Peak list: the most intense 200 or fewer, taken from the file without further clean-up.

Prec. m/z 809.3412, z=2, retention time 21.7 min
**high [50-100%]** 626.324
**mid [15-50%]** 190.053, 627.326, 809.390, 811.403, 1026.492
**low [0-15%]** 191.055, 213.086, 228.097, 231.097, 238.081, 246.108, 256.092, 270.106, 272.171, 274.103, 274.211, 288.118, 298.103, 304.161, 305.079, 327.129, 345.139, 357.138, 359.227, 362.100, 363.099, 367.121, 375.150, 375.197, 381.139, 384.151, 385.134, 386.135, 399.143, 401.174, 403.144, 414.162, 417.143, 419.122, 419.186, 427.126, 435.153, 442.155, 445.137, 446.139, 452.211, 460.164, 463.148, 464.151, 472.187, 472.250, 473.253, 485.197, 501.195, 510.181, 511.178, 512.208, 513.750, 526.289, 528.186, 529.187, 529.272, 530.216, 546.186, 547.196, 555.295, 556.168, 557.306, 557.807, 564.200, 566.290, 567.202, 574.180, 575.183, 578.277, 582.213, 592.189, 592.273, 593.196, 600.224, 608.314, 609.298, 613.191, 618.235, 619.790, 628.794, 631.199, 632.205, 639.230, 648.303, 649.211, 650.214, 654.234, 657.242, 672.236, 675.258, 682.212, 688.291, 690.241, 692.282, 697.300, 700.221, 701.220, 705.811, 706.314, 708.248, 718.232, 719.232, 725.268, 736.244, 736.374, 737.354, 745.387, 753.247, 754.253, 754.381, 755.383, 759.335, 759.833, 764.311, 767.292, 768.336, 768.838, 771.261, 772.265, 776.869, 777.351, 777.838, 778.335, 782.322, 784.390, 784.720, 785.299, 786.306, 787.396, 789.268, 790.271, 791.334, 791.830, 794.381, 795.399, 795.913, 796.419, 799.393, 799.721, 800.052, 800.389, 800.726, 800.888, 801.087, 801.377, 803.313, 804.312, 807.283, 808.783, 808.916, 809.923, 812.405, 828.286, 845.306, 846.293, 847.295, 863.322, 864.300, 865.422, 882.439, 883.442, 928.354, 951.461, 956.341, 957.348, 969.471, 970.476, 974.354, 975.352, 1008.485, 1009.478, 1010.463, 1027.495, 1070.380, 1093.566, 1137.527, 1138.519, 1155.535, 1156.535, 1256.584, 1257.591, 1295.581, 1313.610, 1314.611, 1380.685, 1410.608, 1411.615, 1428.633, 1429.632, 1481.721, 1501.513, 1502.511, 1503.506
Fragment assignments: y2 (304.161) | y3 (375.197) | y4 (472.250) | y5 (529.272) | y6 (626.324) | y7 (754.381) | y8 (811.403) | y9 (882.439) | y10 (969.471) | y11 (1026.492) | y11^2+ (513.750) | y12 (1155.535) | y12^2+ (578.277) | y13 (1256.584) | y13^2+ (628.794) | y14 (1313.610) | y15 (1428.633) | b1 (190.053) | b2 (305.079) | b3 (362.100) | b4 (463.148) | b5 (592.189) | b6 (649.211) | b7 (736.244) | b8 (807.283) | b9 (864.300) | y6-18 (608.314) | y6-17 (609.298) | y7-18 (736.374) | y7-17 (737.354) | y8-17 (794.381) | y10-18 (951.461) | y11-18 (1008.485) | y12-18 (1137.527) | y13-18^2+ (619.790) | y14-18^2+ (648.303) | y15-18 (1410.608) | y15-18^2+ (705.811) | b3-64 (298.103) | b4-18 (445.137) | b5-18 (574.180) | b6-18 (631.199) | b7-18 (718.232) | b8-18 (789.268) | b9-18 (846.293) | b10-18 (974.354) | a4 (435.153) | a7 (708.248) | TE-18 internal (213.086) | TE internal (231.097) | DGT-18 internal (256.092) | GTE-18 internal (270.106) | DGT internal (274.103) | GTE internal (288.118) | GTEG internal (345.139) | TEGS internal (375.150) | DGTE internal (403.144) | PGPAE internal (452.211) | b1 iso1 (191.055) | b4-18 iso1 (446.139) | b4 iso1 (464.151) | y4 iso1 (473.253) | b5-18 iso1 (575.183) | b5 iso1 (593.196) | y6 iso1 (627.326) | b6-18 iso1 (632.205) | b6 iso1 (650.214) | y15-18^2+ iso1 (706.314) | b7-18 iso1 (719.232) | y7 iso1 (755.383) | b8-18 iso1 (790.271) | y8 iso1 (812.405) | b9-18 iso1 (847.295) | y9 iso1 (883.442) | y10 iso1 (970.476) | b10-18 iso1 (975.352) | y11 iso1 (1027.495) | y12 iso1 (1156.535) | y13 iso1 (1257.591) | y14 iso1 (1314.611) | y15-18 iso1 (1411.615) | y15 iso1 (1429.632)
Match: (ac)-M(ox)DGTEGSAGQPGPAER - near certain
Elemental formula: C63H100N20O28S
Monoisotopic mass: 1616.6737 Da
Mass error: -3.6 ppm
Share of listed intensity explained: 74%
Cleavages seen: 14 of 15
Protein: FERM domain-containing protein 8 (FRMD8, Q9BZ67)
Position in protein: 1-16
Organism: Homo sapiens
Precursor neutral mass: 1616.668 Da

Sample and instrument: The origin of the sample is Homo sapiens. Experimental condition: strain: BT-474; material: cultured breast cancer cells; extract: full proteome, hydrophilic strong anion exchange fractionation; fraction: 11. Protease: trypsin. The method of fragmentation was HCD.